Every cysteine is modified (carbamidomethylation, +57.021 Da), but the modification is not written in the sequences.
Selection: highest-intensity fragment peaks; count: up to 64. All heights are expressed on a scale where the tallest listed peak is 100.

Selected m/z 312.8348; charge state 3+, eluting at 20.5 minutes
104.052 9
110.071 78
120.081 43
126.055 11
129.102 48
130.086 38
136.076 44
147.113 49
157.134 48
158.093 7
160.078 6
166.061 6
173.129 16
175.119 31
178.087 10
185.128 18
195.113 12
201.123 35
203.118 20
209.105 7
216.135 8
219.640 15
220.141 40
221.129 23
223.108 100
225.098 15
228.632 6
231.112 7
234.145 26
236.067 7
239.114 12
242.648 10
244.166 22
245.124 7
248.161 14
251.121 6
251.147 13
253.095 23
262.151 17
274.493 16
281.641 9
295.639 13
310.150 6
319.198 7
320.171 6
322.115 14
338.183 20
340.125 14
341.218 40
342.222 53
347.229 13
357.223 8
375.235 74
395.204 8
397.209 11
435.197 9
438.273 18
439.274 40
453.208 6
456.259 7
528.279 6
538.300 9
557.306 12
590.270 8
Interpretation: DHSLHLSK - very high
Modified residues: none | Molecular formula: C40H65N13O13 | Calculated monoisotopic mass: 935.4825 Da | Precursor mass error: +0.1 ppm | Explained intensity: 31% | Bonds covered: 7 of 7 | Measured neutral mass: 935.483 Da | Termini: one end was not made by the enzyme
Ions assigned: [(110.071, "immonium H"), (129.102, "y(1)-H2O+"), (130.086, "y(1)-NH3+"), (147.113, "y(1)+"), (216.135, "y(2)-H2O+"), (225.098, "a(2)+"), (234.145, "y(2)+"), (242.648, "y(4)++"), (253.095, "b(2)+"), (274.493, "y(7)+++"), (295.639, "b(5)++"), (320.171, "internal HSL-H2O"), (322.115, "b(3)-H2O+"), (338.183, "internal HSL"), (340.125, "b(3)+"), (347.229, "y(3)+"), (435.197, "b(4)-H2O+"), (453.208, "b(4)+"), (590.270, "b(5)+")]

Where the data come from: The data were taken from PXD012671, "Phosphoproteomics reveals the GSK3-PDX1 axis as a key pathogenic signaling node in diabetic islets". The study's record names Homo sapiens and Mus musculus. Conditions of this sample: material: pancreatic islets. For digestion, trypsin was used. Tandem mass spectra were obtained on Q Exactive by means of HCD fragmentation.